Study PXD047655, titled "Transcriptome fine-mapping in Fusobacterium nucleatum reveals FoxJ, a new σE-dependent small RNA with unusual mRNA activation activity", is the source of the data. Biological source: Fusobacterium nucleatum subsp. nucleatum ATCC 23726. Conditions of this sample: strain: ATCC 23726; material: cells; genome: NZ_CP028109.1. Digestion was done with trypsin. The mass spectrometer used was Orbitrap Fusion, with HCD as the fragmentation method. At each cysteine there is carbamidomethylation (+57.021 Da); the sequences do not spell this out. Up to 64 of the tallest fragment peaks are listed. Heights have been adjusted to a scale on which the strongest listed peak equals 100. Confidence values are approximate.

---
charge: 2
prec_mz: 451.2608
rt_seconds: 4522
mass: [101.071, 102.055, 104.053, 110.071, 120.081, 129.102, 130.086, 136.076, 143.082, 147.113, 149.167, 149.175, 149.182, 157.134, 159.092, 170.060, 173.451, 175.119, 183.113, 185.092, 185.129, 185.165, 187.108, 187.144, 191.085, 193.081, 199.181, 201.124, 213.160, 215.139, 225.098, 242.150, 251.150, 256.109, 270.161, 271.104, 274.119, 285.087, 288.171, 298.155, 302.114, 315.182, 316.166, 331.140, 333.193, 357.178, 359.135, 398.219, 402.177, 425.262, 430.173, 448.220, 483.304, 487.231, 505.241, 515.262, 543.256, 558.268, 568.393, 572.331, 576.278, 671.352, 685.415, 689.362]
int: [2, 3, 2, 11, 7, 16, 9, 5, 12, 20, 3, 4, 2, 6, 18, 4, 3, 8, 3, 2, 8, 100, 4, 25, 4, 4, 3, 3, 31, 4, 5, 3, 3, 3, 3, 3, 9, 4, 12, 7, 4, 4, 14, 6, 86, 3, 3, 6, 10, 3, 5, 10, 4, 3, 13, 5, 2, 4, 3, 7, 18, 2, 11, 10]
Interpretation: LVIAGN(deam)WK (high, 99%)
Modified residues: deamidation on N6 | Formula: C43H68N10O11 | Theoretical neutral mass: 900.5069 Da | Precursor error: +0.2 ppm | Share of listed intensity explained: 64% | From protein: Triosephosphate isomerase (tpiA, Q8RDX7) | Residues: 4-11 | Measured neutral mass: 900.507 Da | Order taken from the database: L1-V2
Annotation: y1 147.113 | y2 333.193 | y3 448.220 | y4 505.241 | y5 576.278 | y6 689.362 | b2 213.160 | y1-18 129.102 | y1-17 130.086 | y2-18 315.182 | y2-17 316.166 | y4-18 487.231 | a2 185.165 | int. IA-28 157.134 | int. IA 185.129 | int. IAG 242.150 | int. N(deam)W-28 274.119 | int. N(deam)W 302.114 | int. IAGN(deam) 357.178 | int. GN(deam)W 359.135 | int. AGN(deam)W 430.173 | imm(W) 159.092